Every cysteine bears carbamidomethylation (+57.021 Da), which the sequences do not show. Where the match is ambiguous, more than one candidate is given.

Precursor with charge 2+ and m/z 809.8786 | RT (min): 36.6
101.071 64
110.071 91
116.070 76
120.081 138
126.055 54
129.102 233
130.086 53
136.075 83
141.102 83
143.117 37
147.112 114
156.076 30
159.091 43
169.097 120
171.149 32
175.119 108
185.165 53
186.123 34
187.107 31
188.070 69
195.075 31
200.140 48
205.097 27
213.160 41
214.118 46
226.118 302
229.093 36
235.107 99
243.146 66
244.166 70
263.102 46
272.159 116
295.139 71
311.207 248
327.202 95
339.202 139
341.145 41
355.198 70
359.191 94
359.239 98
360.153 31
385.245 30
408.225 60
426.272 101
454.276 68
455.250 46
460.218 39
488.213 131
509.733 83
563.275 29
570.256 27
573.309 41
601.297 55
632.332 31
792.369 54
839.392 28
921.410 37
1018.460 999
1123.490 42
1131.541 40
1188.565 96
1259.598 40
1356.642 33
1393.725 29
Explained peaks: 1018.460: y9 | 226.118: internal PAG | 339.202: internal PAGI | 120.081: imm. F | 488.213: b5 | 175.119: y1 | 235.107: a2 | 359.239: y3 | 1188.565: y11 | 509.733: y9^2 | 601.297: b6 | 792.369: y7 | 263.102: b2 | 1259.598: y12 | 1131.541: y10 | 460.218: a5 | 921.410: y8 | 1356.642: y13 | 632.332: y6 | 360.153: b3
Candidate: DFPAGIPECGTDALR (confidence 99%)
Mods: only the fixed ones
Precursor mass error: -1.9 ppm
Intensity explained: 47%
Cleavages seen: 10 of 14
Protein's organism: Homo sapiens
Order not fixed by the main ion series: D1-F2, G10-D12, A13-L14

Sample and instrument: Taxon: Homo sapiens. Recorded for this sample: run type: fraction series; strain: MHCC97H; material: cells; health: hepatocellular carcinoma; method: Q Exactive, data-dependent LC-MS/MS. Fragmentation was carried out by HCD.